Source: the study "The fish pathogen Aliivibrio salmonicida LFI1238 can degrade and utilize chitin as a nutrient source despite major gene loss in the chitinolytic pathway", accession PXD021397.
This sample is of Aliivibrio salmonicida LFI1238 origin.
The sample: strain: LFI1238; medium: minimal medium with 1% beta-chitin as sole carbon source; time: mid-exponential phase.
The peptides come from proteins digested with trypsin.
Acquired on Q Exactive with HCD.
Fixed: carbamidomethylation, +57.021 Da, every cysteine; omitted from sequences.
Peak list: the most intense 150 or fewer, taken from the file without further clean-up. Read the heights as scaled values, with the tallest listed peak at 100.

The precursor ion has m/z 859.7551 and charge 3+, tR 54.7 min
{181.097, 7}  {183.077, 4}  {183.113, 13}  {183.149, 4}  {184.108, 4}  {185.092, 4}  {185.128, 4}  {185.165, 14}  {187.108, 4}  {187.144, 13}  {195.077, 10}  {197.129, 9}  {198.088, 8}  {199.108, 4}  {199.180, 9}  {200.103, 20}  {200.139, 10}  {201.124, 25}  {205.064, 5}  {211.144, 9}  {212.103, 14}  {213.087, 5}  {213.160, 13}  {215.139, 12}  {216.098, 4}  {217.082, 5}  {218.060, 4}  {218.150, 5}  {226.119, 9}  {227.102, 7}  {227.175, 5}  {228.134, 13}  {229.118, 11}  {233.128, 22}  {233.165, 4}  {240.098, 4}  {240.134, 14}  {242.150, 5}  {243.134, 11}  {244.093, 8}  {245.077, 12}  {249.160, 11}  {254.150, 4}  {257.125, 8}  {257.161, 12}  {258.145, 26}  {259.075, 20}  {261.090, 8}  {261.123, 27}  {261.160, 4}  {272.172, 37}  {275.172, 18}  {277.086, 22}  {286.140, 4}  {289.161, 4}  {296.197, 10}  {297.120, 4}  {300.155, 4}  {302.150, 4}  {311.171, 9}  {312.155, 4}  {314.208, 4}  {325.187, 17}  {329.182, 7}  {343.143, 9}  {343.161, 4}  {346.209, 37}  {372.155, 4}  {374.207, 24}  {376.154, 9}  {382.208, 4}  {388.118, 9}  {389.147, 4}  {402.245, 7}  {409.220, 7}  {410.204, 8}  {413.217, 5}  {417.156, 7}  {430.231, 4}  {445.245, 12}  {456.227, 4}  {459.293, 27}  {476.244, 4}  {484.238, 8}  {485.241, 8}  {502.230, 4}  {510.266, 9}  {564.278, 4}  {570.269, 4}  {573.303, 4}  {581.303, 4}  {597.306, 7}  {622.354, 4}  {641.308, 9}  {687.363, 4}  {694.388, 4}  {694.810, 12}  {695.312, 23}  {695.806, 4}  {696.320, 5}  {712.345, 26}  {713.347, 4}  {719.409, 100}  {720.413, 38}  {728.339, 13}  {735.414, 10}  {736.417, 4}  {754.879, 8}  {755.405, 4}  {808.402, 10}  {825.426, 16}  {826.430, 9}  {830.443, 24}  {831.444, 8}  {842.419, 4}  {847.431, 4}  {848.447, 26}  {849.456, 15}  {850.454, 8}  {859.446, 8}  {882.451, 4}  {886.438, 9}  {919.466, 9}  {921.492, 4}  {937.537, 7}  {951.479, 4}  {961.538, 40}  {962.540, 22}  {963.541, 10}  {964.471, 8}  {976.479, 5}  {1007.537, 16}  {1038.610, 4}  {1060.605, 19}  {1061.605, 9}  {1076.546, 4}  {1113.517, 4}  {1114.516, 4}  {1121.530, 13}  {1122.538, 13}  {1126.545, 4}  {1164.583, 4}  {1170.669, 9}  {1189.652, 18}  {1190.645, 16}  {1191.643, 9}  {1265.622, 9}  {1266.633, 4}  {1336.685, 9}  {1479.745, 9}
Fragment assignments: int ALG at 242.150 | int NAA at 257.125 | y2-H2O at 257.161 | y2-NH3 at 258.145 | y2 at 275.172 | int PNL at 325.187 | y3-NH3 at 329.182 | b3 at 343.143 | y3 at 346.209 | int PYL at 374.207 | int M(ox)EV at 376.154 | int NLNA at 413.217 | int GCAQ at 417.156 | int PYLA at 445.245 | b4 at 456.227 | y4 at 459.293 | int PNLNA at 510.266 | b5 at 570.269 | int PYLAQ at 573.303 | int PNLNAA at 581.303 | y5 at 622.354 | b6 at 641.308 | b7-NH3 at 695.312 | b7-NH3 isotope at 696.320 | b7 at 712.345 | b7 isotope at 713.347 | y6 at 719.409 | y6 isotope at 720.413 | b8-NH3 at 808.402 | b8 at 825.426 | b8 isotope at 826.430 | y7-H2O at 830.443 | y7-H2O isotope at 831.444 | y7 at 848.447 | y7 isotope at 849.456 | y7 2nd isotope at 850.454 | b9 at 882.451 | y8 at 961.538 | y8 isotope at 962.540 | y8 2nd isotope at 963.541 | y9 at 1060.605 | y9 isotope at 1061.605 | b11 at 1113.517 | b11 isotope at 1114.516 | y10 at 1189.652 | y11 at 1336.685
Assignment: MPNLNAALGCAQM(ox)EVLEPYLAQK
Conf.: almost certain, 99%
Modifications: oxidation on M13
Calculated mass: 2576.2437 Da
Precursor mass error: -0.1 ppm
Intensity explained: 45%
Species: Aliivibrio salmonicida
Order not fixed by the main ion series: M1-N3, C10-A11, Q22-K23